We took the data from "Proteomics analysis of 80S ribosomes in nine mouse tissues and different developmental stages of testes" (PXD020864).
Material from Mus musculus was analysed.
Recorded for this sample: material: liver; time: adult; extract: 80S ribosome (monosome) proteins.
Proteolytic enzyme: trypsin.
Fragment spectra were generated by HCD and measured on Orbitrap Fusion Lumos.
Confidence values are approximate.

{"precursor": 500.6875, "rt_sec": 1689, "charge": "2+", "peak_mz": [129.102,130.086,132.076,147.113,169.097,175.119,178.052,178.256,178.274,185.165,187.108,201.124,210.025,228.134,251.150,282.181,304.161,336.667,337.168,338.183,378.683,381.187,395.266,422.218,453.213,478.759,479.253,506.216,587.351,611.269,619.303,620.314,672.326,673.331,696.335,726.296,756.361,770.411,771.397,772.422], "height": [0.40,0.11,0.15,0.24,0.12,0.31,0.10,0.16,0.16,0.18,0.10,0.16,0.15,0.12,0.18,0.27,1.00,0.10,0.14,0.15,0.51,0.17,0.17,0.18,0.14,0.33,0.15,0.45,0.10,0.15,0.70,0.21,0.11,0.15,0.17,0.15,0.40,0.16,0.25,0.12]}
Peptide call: NC[+57.0215]DMM[+15.9949]WK (confidence 50%) or NC[+57.0215]DM[+15.9949]MWK (confidence 35%)
The doubt is over which residue is modified.
Protein: Dihydropteridine reductase (Qdpr, Q8BVI4); Species: Mus musculus
Fragment assignments for the first candidate:
mz,ion
147.11,y1 +K
611.27,y4 +MM[+15.9949]W
726.30,y5 +D
129.10,y1-H2O
130.09,y1-NH3